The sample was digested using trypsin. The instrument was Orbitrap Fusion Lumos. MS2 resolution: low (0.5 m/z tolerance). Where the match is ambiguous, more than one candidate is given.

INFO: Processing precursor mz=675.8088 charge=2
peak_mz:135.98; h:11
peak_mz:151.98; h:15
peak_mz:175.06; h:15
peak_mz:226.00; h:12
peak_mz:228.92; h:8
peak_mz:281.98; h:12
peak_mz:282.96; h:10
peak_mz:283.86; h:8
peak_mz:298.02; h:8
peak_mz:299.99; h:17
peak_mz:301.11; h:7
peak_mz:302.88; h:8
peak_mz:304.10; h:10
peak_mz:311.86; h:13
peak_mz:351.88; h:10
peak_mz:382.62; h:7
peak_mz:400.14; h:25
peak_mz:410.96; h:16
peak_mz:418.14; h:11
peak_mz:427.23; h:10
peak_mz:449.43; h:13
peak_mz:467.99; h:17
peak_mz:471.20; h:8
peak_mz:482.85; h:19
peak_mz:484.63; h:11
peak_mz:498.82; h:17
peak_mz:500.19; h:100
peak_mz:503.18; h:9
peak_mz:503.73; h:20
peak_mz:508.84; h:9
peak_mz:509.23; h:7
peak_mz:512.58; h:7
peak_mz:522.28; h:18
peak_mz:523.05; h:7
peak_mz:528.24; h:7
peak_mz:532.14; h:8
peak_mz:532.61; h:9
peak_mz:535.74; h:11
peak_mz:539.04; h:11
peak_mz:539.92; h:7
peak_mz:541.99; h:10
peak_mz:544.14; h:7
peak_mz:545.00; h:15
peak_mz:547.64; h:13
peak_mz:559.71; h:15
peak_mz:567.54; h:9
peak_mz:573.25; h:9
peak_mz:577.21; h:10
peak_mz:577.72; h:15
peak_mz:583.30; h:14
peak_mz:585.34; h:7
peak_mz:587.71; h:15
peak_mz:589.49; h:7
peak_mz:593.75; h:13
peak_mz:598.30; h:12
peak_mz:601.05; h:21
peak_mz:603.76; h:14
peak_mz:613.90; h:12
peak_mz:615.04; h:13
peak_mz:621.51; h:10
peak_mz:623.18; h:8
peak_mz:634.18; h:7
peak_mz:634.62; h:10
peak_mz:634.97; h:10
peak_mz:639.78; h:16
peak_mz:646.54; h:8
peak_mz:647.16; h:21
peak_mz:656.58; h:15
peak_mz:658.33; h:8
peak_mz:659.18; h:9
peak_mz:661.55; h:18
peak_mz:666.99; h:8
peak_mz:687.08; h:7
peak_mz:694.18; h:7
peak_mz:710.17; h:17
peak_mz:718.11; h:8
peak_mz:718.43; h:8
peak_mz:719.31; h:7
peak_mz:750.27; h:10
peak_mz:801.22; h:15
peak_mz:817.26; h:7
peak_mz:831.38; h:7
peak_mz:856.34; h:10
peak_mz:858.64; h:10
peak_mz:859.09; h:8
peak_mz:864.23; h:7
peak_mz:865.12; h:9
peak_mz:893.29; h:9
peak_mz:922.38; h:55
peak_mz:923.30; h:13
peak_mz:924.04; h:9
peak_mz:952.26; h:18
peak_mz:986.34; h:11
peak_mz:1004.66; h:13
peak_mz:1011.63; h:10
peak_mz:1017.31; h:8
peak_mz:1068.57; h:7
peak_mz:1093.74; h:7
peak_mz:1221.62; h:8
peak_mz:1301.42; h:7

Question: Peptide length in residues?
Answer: A total of 12 residues.

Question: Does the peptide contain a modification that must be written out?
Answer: Yes, it is modified: oxidation on M6.

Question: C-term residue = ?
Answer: It is arginine (R).

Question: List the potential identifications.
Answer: ENGQGM[Oxidation]AFPVER
Confidence: 0.99
Alternatives: none found

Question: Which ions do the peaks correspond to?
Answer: {"500.19": "y4", "922.38": "y8", "647.16": "y5", "467.99": "b5-H2O", "410.96": "b4-H2O", "175.06": "y1", "923.30": "y8 isotope", "226.00": "b2-H2O", "304.10": "y2", "718.43": "y6", "1221.62": "y11", "687.08": "b7-NH3"}

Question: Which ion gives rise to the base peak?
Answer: m/z 500.19 is y4: the last 4 residues (PVER), charge 1+.

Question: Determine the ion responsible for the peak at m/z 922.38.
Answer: m/z 922.38 = y8; the last 8 residues (GMAFPVER), charge 1+.

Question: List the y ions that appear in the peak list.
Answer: y1, y2, y4, y5, y6, y8 and y11.

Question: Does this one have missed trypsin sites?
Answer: None present.